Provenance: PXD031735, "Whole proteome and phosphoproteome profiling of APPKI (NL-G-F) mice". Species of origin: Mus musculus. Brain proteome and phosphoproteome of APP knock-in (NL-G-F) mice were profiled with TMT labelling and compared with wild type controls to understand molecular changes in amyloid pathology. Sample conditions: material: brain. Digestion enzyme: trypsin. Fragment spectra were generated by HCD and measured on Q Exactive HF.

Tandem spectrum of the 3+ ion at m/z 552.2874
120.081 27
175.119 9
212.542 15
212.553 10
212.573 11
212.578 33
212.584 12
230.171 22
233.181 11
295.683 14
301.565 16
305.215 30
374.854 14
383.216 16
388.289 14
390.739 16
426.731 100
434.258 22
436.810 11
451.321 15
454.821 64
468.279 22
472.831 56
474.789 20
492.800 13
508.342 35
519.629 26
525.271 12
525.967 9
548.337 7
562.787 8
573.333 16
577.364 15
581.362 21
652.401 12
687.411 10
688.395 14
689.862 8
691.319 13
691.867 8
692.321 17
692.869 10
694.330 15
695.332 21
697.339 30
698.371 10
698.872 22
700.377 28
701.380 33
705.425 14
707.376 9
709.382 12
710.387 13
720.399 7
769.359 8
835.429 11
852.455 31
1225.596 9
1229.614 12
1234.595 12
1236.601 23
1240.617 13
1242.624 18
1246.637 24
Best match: (+304.21)-ERFDQS(+79.97)GK(+304.21)
Confidence: almost certain
Modifications: a TMTpro tag on the N-terminus, phosphorylation on S6 and a TMTpro tag on K8
Error: +1.9 ppm
Intensity explained: 31%
Bonds covered: 5 of 7
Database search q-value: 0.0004
From protein: Tubulin polymerization-promoting protein (Tppp, Q7TQD2)
Position in protein: 177-184
Organism: Mus musculus
Order taken from the database: F3-D4, Q5-S6
Peak annotations: F immonium = 120.08; b2++ = 295.68; cleaved tag = 305.22; b4++ = 426.73; b1 = 434.26; y1 = 451.32; y2 = 508.34; parent-H3PO4+++ = 519.63; b6-H3PO4++ = 525.27; b2-NH3 = 573.33; y3-H3PO4 = 577.36; y4-H3PO4 = 705.43; b3-NH3 = 720.40; b4-NH3 = 835.43; b4 = 852.46